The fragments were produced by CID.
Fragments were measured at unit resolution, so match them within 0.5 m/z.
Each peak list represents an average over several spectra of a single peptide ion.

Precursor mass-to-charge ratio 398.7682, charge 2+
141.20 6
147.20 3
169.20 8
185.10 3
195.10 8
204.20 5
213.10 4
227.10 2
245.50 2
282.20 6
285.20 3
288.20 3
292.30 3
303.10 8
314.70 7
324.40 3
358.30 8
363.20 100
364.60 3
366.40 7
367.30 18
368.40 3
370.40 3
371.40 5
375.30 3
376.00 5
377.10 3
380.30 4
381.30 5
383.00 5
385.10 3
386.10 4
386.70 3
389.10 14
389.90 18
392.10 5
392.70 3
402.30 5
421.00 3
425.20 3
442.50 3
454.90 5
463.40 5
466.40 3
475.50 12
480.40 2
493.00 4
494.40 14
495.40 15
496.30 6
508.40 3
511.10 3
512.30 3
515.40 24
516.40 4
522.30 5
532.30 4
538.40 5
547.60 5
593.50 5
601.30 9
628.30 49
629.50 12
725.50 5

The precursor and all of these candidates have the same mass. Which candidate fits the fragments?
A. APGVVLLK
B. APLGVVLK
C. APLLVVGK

C, i.e. APLLVVGK.

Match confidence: near certain
Peak labels:
a_2	141.20
y_1	147.20
b_2	169.20
y_2	204.20
b_3	282.20
y_3-18	285.20
y_7^2	363.20
a_4	367.30
precursor-18^2	389.90
y_4	402.30
b_5	494.40
y_5	515.40
y_5 M+1	516.40
b_6	593.50
y_6	628.30
y_7	725.50